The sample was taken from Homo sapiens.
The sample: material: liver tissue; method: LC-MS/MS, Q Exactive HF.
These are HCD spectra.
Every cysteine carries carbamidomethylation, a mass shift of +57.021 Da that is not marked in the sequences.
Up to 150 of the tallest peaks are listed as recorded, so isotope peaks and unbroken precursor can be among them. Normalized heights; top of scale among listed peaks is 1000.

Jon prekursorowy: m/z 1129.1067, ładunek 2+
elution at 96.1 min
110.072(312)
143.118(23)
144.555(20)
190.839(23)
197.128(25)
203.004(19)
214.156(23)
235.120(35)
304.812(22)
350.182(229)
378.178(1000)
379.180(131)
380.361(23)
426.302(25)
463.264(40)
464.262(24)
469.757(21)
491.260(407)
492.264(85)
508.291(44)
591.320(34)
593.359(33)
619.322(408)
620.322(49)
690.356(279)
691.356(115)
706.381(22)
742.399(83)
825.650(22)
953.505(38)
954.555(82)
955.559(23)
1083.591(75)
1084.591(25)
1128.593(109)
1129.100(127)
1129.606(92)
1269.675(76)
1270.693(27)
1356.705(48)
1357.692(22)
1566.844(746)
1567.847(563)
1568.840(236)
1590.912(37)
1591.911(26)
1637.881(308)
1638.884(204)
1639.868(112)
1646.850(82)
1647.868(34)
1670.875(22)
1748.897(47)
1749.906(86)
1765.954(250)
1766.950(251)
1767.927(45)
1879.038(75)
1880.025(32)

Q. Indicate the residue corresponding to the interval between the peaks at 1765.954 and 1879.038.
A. The gap is 113.084, which matches leucine or isoleucine (L/I), residue mass 113.084.

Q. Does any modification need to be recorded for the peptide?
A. No, nothing to report.

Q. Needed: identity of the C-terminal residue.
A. It is glycine (G).

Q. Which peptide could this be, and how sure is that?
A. LQHIQAPLSWELVRPHIYG
ID confidence: 0.90
Other candidates: nothing close

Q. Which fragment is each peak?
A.
immonium H: 110.072
a2: 214.156
y6: 742.399
y8: 954.555
y8 13C: 955.559
y9: 1083.591
y9 13C: 1084.591
y10: 1269.675
y11: 1356.705
y13: 1566.844
y13 13C: 1567.847
y13 13C2: 1568.840
y14: 1637.881
y14 13C: 1638.884
y15-NH3: 1748.897
y15-NH3 13C: 1749.906
y15: 1765.954
y15 13C: 1766.950
y16: 1879.038

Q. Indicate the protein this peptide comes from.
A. Thiol S-methyltransferase TMT1A (TMT1A, Q9H8H3), residues 222 to 240.

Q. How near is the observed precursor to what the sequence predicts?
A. We calculate m/z 1129.1157, so the error is -7.9 ppm.

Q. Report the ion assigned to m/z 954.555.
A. m/z 954.555 corresponds to y8, i.e. the last 8 residues (LVRPHIYG), charge 1+.

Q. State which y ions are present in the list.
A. y6, y8, y9, y10, y11, y13, y14, y15 and y16.